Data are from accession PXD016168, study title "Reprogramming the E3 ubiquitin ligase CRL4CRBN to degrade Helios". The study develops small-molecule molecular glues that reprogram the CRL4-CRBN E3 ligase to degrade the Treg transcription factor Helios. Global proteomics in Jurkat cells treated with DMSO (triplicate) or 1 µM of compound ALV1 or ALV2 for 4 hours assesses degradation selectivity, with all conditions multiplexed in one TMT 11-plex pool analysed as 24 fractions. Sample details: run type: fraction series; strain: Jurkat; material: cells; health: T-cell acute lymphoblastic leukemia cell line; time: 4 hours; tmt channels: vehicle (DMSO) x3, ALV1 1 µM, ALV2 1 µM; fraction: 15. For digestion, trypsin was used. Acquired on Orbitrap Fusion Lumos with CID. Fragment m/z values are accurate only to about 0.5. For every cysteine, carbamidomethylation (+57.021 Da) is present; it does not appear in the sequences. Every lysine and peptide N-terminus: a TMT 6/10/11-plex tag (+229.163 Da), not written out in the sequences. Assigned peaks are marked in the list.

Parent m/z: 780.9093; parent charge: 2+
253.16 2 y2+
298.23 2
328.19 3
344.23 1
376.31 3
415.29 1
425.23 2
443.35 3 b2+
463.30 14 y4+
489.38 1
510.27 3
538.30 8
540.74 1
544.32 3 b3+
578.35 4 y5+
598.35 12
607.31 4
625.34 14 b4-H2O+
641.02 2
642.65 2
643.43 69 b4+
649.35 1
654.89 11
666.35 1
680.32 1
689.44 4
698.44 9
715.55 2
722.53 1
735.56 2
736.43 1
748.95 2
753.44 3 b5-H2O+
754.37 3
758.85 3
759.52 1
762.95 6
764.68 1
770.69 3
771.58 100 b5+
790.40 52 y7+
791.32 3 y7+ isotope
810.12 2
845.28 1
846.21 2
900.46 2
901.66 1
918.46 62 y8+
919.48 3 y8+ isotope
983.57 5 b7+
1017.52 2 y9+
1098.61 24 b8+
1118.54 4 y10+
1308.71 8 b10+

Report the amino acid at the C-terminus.
That is phenylalanine (F).

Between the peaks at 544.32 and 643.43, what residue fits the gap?
Gap: 99.11 | Match: valine (V) | Residue mass: 99.07

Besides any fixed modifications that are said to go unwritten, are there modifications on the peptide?
No modification to report.

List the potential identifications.
NVTVQPDDPISF - almost certain

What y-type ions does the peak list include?
y2, y4, y5, y7, y8, y9 and y10.

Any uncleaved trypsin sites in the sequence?
Missed cleavages: none.

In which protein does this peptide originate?
Coatomer subunit beta (COPB1, P53618), residues 662 to 673.